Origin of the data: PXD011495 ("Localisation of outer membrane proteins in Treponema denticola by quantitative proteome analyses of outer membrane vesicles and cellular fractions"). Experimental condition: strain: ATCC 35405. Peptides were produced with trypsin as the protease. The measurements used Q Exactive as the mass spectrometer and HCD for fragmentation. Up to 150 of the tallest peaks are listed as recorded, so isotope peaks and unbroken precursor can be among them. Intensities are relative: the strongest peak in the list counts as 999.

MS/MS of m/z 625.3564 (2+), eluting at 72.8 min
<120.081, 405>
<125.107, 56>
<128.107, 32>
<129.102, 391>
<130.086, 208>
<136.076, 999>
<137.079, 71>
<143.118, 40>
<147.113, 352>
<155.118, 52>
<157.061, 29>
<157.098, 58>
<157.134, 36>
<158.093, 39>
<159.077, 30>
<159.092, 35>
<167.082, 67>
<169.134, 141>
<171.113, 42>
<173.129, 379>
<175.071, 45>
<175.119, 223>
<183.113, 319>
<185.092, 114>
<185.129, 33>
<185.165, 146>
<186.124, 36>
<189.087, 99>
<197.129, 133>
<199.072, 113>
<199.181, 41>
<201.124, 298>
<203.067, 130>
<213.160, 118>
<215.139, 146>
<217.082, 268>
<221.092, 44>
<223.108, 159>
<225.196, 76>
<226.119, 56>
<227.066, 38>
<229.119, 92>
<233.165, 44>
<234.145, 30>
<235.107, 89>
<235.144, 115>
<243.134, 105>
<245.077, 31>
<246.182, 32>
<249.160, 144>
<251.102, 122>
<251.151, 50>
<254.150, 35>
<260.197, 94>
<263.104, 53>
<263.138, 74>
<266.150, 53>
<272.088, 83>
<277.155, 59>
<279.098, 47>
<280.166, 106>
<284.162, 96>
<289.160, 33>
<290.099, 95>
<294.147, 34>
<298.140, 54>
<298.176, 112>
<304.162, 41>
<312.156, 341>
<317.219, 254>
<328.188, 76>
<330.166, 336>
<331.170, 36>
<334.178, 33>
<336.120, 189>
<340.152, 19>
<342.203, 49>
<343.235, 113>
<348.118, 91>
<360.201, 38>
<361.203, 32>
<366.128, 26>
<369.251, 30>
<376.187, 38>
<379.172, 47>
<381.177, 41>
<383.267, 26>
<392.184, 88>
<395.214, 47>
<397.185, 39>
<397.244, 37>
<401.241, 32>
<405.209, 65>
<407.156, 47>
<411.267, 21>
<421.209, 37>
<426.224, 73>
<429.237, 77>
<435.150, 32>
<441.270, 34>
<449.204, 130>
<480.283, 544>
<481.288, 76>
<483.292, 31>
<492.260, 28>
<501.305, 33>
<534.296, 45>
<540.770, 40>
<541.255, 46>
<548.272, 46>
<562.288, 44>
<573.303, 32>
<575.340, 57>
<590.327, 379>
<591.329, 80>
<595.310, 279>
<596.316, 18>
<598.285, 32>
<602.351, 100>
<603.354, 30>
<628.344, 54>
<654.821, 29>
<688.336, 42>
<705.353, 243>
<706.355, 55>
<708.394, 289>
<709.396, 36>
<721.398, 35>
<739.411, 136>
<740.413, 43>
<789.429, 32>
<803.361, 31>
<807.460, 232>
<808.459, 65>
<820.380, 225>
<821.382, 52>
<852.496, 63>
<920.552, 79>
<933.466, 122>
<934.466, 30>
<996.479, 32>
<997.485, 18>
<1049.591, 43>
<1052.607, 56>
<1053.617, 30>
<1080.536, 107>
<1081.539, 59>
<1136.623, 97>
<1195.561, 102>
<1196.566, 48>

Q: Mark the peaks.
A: 129.102 -> y1-H2O, 130.086 -> y1-NH3, 136.076 -> imm(Y), 137.079 -> imm(Y) isotope, 147.113 -> y1, 173.129 -> a2, 183.113 -> b2-H2O, 201.124 -> b2, 260.197 -> y2, 312.156 -> b3-H2O, 317.219 -> y3, 328.188 -> VID internal, 330.166 -> b3, 331.170 -> b3 isotope, 334.178 -> YGL internal, 336.120 -> DYG internal, 342.203 -> ELV internal, 392.184 -> IDY internal, 429.237 -> SELV internal, 441.270 -> LVID internal, 449.204 -> IDYG internal, 480.283 -> y4, 481.288 -> y4 isotope, 595.310 -> y5, 596.316 -> y5 isotope, 708.394 -> y6, 709.396 -> y6 isotope, 807.460 -> y7, 808.459 -> y7 isotope, 920.552 -> y8, 1049.591 -> y9, 1136.623 -> y10

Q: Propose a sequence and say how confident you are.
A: ISELVIDYGLK
Confidence: 99%

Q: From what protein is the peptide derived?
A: HEAT repeat domain-containing protein (TDE_1319, Q73N37), residues 241 to 251.

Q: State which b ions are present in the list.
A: b2 and b3.